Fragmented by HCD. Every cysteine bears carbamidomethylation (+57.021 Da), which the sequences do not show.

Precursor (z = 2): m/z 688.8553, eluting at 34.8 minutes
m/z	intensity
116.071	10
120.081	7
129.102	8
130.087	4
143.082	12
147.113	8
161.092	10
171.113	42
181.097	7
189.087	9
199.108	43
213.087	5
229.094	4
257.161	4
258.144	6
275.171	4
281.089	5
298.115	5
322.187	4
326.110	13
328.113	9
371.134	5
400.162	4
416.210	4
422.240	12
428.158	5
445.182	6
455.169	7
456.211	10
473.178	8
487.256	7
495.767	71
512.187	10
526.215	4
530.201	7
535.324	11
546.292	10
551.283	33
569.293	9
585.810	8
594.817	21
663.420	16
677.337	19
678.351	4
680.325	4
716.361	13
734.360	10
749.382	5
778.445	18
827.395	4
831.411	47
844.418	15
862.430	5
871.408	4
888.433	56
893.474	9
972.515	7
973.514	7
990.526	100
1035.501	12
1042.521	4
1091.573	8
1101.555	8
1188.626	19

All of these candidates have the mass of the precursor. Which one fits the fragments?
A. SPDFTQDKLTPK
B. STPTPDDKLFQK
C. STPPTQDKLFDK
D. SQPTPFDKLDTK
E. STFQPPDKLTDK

B
In terms of matched b and y ions, the counts are 1 for A, 14 for B, 7 for C, 1 for D and 4 for E.

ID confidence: 99%
Ions assigned:
m/z 120.08: F immonium
m/z 129.10: y1-H2O+
m/z 130.09: y1-NH3+
m/z 147.11: y1+
m/z 161.09: a2+
m/z 171.11: int(TP-CO)
m/z 181.10: int(TP-H2O)
m/z 189.09: b2+
m/z 199.11: int(TP)
m/z 213.09: int(PD)
m/z 257.16: y2-H2O+
m/z 258.14: a3+
m/z 275.17: y2+
m/z 328.11: int(PDD)
m/z 422.24: y3+
m/z 456.21: int(PDDK)
m/z 487.26: y8-NH3++
m/z 495.77: y8++
m/z 526.22: int(PTPDD)
m/z 535.32: y4+
m/z 546.29: y9++
m/z 569.29: int(PDDKL)
m/z 585.81: y10-H2O++
m/z 594.82: y10++
m/z 663.42: y5+
m/z 716.36: int(PDDKLF)
m/z 778.45: y6+
m/z 893.47: y7+
m/z 972.52: y8-H2O+
m/z 973.51: y8-H2O+ isotope
m/z 990.53: y8+
m/z 1091.57: y9+
m/z 1188.63: y10+